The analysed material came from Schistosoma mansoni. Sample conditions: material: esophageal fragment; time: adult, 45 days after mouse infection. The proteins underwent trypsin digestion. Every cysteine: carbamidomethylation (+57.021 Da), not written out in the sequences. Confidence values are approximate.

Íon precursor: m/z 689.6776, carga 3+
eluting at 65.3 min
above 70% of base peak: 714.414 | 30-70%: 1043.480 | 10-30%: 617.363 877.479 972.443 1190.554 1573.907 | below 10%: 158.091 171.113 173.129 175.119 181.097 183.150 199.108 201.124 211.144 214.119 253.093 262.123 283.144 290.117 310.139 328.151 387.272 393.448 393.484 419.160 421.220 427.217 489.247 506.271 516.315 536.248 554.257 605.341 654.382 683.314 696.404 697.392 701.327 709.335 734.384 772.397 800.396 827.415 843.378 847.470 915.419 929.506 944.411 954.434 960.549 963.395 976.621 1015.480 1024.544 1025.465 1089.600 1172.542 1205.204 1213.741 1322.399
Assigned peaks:
| m/z | ion |
|---|---|
| 714.414 | y6 |
| 1043.480 | b10 |
| 877.479 | y7 |
| 617.363 | y5 |
| 1190.554 | b11 |
| 972.443 | b9 |
| 175.119 | y1 |
| 701.327 | b6 |
| 1015.480 | a10 |
| 554.257 | b5 |
| 516.315 | y4 |
| 800.396 | b7 |
| 1024.544 | y8 |
| 915.419 | b8 |
| 387.272 | y3 |
| 696.404 | y6-H2O |
| 1025.465 | b10-H2O |
| 328.151 | internal-PTE |
| 199.108 | internal-PT |
| 158.091 | y1-NH3 |
| 173.129 | a2 |
| 697.392 | y6-NH3 |
| 171.113 | internal-PT-CO |
| 201.124 | b2 |
| 772.397 | a7 |
| 536.248 | b5-H2O |
| 310.139 | internal-PTE-H2O |
| 181.097 | internal-PT-H2O |
| 1172.542 | b11-H2O |
| 253.093 | internal-HD |
| 954.434 | b9-H2O |
| 683.314 | b6-H2O |
| 427.217 | internal-PTEV |
| 421.220 | b4-H2O |
Best hit: SLTHDFVDGAFYPTEVLR (99%)
Chemical formula: C95H139N23O29
Monoisotopic mass: 2066.0109 Da
Precursor mass error: +0.0 ppm
Bonds covered: 13 of 17
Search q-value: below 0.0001
Neutral mass: 2066.011 Da
Residues the ladder does not order: S1-L2, T3-D5, V16-L17